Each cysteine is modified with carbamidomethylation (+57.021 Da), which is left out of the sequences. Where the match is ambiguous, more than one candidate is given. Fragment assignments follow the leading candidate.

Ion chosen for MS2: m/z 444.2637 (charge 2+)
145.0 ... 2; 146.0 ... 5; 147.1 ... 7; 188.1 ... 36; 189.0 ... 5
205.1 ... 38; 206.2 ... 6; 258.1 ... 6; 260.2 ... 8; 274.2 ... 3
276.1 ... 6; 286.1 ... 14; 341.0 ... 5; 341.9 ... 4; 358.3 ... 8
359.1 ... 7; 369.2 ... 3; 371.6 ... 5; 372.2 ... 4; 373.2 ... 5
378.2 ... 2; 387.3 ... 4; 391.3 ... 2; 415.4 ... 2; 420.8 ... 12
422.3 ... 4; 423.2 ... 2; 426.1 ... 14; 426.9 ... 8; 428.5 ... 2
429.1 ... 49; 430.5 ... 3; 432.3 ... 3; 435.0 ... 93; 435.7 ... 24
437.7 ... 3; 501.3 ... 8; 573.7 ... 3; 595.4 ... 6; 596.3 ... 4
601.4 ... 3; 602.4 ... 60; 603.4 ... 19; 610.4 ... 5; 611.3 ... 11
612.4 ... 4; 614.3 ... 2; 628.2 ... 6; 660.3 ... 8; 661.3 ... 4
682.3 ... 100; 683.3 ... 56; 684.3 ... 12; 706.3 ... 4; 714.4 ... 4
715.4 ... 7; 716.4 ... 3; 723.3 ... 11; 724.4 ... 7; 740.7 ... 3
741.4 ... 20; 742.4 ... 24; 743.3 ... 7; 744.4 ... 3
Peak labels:
- prec-H2O++, 435.0
- y5+, 602.4
- b7+, 741.4
- y5+ iso1, 603.4
- b3+, 286.1
- b6-NH3+, 611.3
- b7-H2O+, 723.3
- y2+, 260.2
- y4+, 501.3
- y6+, 715.4
- y1+, 147.1
- b6+, 628.2
- a3+, 258.1
- y3+, 373.2
- b6-H2O+, 610.4
- b6-NH3+ iso1, 612.4
- y6+ iso1, 716.4
- b4-H2O+, 369.2
- a2+, 145.0
Possible sequences: {"DGLTQLIK": "99%"}
Molecular formula: C39H70N10O13 | Calculated monoisotopic mass: 886.5124 Da | Matched intensity: 36% | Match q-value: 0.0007 | Order taken from the database: D1-G2

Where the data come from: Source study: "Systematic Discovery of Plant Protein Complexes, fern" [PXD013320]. In terms of species, the sample is from Ceratopteris richardii. Sample details: run type: fraction series; material: frond extract; extract: native extract, size exclusion chromatography. Peptides were generated by digestion with trypsin. Instrument: Orbitrap Fusion. Low-resolution MS/MS; allow 0.5 m/z on fragment masses.